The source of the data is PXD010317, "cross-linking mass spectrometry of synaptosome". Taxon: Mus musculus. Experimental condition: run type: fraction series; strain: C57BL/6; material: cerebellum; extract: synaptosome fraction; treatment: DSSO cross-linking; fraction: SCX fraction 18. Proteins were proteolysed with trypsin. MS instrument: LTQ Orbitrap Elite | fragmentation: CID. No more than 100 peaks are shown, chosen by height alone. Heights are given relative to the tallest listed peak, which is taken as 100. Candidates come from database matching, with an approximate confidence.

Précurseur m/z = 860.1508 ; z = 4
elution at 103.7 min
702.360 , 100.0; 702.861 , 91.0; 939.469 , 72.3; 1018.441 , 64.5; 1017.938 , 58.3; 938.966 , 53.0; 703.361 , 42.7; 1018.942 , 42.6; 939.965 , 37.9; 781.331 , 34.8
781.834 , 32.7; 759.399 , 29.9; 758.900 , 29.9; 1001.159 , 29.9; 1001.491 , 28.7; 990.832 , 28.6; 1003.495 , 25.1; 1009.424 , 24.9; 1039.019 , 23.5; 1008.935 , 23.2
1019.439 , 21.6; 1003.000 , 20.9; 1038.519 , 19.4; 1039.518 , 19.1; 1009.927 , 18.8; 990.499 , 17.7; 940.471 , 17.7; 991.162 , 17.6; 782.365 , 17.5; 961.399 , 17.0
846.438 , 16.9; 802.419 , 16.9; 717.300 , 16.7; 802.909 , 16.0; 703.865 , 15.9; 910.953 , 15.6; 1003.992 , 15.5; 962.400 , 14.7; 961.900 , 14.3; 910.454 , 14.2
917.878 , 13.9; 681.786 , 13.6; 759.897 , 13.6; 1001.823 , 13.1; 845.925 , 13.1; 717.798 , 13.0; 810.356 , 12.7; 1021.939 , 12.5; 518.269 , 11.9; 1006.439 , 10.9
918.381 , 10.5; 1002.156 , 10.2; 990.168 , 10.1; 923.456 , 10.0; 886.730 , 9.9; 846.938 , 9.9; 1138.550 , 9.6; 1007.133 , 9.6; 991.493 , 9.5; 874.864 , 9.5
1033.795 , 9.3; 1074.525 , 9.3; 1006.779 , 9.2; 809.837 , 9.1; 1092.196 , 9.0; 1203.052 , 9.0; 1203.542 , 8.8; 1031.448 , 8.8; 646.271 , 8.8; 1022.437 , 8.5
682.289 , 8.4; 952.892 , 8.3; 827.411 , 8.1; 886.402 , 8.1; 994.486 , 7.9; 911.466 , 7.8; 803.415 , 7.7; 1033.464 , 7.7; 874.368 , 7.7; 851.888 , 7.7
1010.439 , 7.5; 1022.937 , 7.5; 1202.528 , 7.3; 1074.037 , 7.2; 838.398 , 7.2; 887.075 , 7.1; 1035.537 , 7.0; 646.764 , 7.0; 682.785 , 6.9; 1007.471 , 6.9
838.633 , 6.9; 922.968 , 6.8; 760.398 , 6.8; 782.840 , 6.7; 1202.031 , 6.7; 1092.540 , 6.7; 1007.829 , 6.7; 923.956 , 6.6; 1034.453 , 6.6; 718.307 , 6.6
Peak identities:
mz,ion
1035.537,y9
518.269,y9++
702.360,y12++ +PRD
758.900,y13++ +L
802.419,y14++ +S
845.925,y15++ +S
910.454,y16++ +E
938.966,y17++ +G
1003.000,y18++ +Q
1038.519,y19++ +A
1074.037,y20++ +A
1138.550,y21++ +E
646.271,b11++
681.786,b12++ +A
717.300,b13++ +A
781.331,b14++ +Q
809.837,b15++ +G
874.368,b16++ +E
917.878,b17++ +S
961.399,b18++ +S
1017.938,b19++ +L
1202.031,b22++ +PRD
1006.439,b28+++
994.486,y18-NH3++
952.892,b18-NH3++
1008.935,b19-H2O++
1009.424,b19-NH3++
682.289,b12++ isotope
682.785,b12++ 2nd isotope
702.861,y12++ isotope
703.361,y12++ 2nd isotope
703.865,y12++ 3rd isotope
717.798,b13++ isotope
759.399,y13++ isotope
759.897,y13++ 2nd isotope
760.398,y13++ 3rd isotope
781.834,b14++ isotope
874.864,b16++ isotope
910.953,y16++ isotope
918.381,b17++ isotope
939.469,y17++ isotope
939.965,y17++ 2nd isotope
940.471,y17++ 3rd isotope
961.900,b18++ isotope
962.400,b18++ 2nd isotope
1003.495,y18++ isotope
1003.992,y18++ 2nd isotope
1006.779,b28+++ isotope
1009.927,b19-NH3++ isotope
1018.441,b19++ isotope
1018.942,b19++ 2nd isotope
1019.439,b19++ 3rd isotope
1039.019,y19++ isotope
1039.518,y19++ 2nd isotope
1202.528,b22++ isotope
Candidates, best first:
* RNSTMGEQEEEAAQGESSLPRDPGVEMTVFR 90%
Precursor error: +3.4 ppm
Bond coverage: 12 of 30